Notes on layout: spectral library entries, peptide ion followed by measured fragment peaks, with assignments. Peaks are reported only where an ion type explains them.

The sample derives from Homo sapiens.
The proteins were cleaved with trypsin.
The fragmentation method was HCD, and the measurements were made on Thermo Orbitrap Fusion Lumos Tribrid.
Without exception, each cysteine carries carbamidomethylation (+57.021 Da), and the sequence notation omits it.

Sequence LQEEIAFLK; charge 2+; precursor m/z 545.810
84.044 7 immonium E-H2O
84.080 5 immonium K-NH3
86.096 100 immonium L/I
101.070 3 immonium Q
102.055 3 immonium E
120.080 9 immonium F
129.102 9 y1-H2O
130.086 7 y1-NH3
147.112 16 y1
185.128 2 int IA
191.117 2 int AF-CO
219.112 3 int AF
225.122 12 b2-NH3
241.081 6 int EE-H2O
242.149 18 b2
242.184 2 y2-H2O
258.107 2 int QE
259.091 7 int EE
260.196 14 y2
314.170 3 int EIA
332.196 5 int IAF
354.165 8 b3-NH3
371.192 2 b3
372.176 8 int EEI
387.153 2 int QEE
407.264 16 y3
443.214 9 int EEIA
461.238 4 int EIAF
478.301 21 y4
480.262 11 y8-H2O(2+)
483.208 8 b4-NH3
591.386 9 y5
702.412 2 y6-H2O
720.426 7 y6
831.458 3 y7-H2O
849.470 14 y7
960.503 4 y8-NH3
Probability: 99%

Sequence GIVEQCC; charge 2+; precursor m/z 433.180
84.044 12 immonium E-H2O
86.096 31 immonium L/I
101.071 9 immonium Q
102.055 3 immonium E
133.043 38 immonium C(cam)
143.118 100 a2
161.038 2 y1-H2O
171.113 18 b2
179.048 57 y1
201.123 10 int VE-CO
229.118 13 int VE
240.097 11 int EQ-H2O
258.108 5 int EQ
261.101 1 int QC-CO
270.181 6 b3
289.096 5 int QC
321.068 9 y2-H2O
339.079 20 y2
357.176 5 int VEQ
399.223 1 b4
449.126 7 y3-H2O
Probability: 95%